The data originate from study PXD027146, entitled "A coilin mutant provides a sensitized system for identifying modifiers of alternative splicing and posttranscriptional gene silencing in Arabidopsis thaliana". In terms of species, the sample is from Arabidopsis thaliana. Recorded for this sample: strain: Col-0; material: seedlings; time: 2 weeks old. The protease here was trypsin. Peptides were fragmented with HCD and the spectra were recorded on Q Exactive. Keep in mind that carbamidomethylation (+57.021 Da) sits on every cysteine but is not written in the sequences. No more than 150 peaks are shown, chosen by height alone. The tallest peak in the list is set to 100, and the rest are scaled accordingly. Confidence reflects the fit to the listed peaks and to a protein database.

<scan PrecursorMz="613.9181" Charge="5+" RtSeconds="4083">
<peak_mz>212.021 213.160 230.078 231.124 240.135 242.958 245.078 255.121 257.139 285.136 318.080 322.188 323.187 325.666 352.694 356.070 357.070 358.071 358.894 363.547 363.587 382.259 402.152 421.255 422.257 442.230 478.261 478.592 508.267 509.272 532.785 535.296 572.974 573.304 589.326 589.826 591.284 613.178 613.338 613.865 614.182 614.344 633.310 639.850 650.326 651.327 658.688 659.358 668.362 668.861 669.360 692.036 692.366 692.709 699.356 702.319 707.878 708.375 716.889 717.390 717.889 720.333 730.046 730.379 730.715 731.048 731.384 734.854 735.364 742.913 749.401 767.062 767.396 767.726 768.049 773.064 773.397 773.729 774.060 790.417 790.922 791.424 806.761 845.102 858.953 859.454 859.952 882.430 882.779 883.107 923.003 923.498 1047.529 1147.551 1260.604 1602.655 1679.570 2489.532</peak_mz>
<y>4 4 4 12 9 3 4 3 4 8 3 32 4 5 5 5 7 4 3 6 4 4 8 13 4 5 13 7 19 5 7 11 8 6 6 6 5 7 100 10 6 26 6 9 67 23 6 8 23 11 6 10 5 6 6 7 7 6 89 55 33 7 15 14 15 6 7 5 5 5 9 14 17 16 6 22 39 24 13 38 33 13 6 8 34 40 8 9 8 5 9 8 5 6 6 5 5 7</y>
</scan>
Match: AHLVNDVEDVEKHFPGTLTAIRDWFR
Probability correct: 98%
Matched intensity: 68% | Bond coverage: 16 of 25 | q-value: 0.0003 | Residues the ladder does not order: A1-L3, D9-V10, T19-D23, W24-R26
Peak assignments: 213.160 int LV, 230.078 int ND, 245.078 int ED, 257.139 int HF-CO, 285.136 int HF, 322.188 b3, 325.666 b6++, 421.255 b4, 422.257 b4 iso1, 442.230 int LVND, 478.261 y12+++, 478.592 y12+++ iso1, 508.267 y3, 509.272 y3 iso1, 532.785 y8++, 535.296 b5, 572.974 y14+++, 573.304 y14+++ iso1, 589.326 y9++, 589.826 y9++ iso1, 639.850 y10++, 650.326 b6, 651.327 b6 iso1, 658.688 y16+++, 659.358 y11-H2O++, 668.362 y11++, 668.861 y11++ iso1, 669.360 y11++ iso2, 707.878 y12-H2O++, 708.375 y12-H2O++ iso1, 716.889 y12++, 717.390 y12++ iso1, 717.889 y12++ iso2, 730.046 y18+++, 730.379 y18+++ iso1, 730.715 y18+++ iso2, 731.048 y18+++ iso3, 734.854 b13-H2O++, 735.364 b13-NH3++, 749.401 b7, 773.064 y19+++, 773.397 y19+++ iso1, 773.729 y19+++ iso2, 774.060 y19+++ iso3, 790.417 y13++, 790.922 y13++ iso1, 791.424 y13++ iso2, 858.953 y14++, 859.454 y14++ iso1, 859.952 y14++ iso2, 882.430 y22+++, 923.003 y15++, 923.498 y15++ iso1, 1047.529 y8-NH3